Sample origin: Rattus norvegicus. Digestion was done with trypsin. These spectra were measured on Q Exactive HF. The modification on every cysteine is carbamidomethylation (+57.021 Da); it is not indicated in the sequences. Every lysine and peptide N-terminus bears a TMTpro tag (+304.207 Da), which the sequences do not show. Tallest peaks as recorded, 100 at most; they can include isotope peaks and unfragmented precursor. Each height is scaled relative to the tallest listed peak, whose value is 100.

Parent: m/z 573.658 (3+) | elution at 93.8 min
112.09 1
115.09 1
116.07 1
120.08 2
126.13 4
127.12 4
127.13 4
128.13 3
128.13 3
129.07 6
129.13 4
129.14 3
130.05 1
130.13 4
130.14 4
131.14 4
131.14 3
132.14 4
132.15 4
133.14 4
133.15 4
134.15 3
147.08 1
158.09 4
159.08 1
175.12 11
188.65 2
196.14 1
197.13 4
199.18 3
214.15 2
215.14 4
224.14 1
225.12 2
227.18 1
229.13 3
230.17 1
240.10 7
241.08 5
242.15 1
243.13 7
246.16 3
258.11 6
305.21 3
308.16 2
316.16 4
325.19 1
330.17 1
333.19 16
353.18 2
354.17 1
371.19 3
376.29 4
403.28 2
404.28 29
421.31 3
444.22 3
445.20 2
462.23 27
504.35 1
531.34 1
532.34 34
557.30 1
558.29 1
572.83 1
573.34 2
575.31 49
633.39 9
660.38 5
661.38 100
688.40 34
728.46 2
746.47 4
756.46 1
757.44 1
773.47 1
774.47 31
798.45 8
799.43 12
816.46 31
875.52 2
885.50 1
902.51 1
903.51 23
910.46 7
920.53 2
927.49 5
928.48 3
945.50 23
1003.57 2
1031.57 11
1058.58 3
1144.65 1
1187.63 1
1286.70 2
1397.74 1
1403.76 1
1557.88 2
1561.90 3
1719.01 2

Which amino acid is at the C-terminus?
Arginine [R].

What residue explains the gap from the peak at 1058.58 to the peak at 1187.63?
A residue mass of 129.04, that of glutamate (E), matches the observed gap of 129.05.

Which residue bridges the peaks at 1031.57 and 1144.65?
With a residue mass of 113.08, leucine or isoleucine (L/I) matches the gap of 113.08.

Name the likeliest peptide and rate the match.
VQELEQLIESAR
Certainty: 99%
Other candidates: none close

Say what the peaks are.
112.09: R-17 immonium
126.13: reporter
127.12: reporter
127.13: reporter
128.13: reporter
128.13: reporter
129.13: reporter
129.14: reporter
130.13: reporter
130.14: reporter
131.14: reporter
131.14: reporter
132.14: reporter
132.15: reporter
133.14: reporter
133.15: reporter
134.15: reporter
158.09: y1-17
159.08: SA internal
175.12: y1
199.18: LI-28 internal
214.15: QL-28 internal
215.14: EL-28 internal
225.12: EL-18 internal
227.18: LI internal
229.13: y2-17
240.10: QE-18 internal
242.15: QL internal
243.13: EL internal
246.16: y2
258.11: QE internal
305.21: intact tag
316.16: y3-17
330.17: IES internal
333.19: y3
353.18: QEL-18 internal
371.19: QEL internal
376.29: a1
404.28: b1
444.22: y4-18
445.20: y4-17
462.23: y4
504.35: a2
532.34: b2
557.30: y5-18
558.29: y5-17
575.31: y5
633.39: a3
661.38: b3
688.40: y6
746.47: a4
756.46: b4-18
757.44: b4-17
774.47: b4
798.45: y7-18
799.43: y7-17
816.46: y7
875.52: a5
885.50: b5-18
903.51: b5
927.49: y8-18
928.48: y8-17
945.50: y8
1003.57: a6
1031.57: b6
1058.58: y9
1144.65: b7
1187.63: y10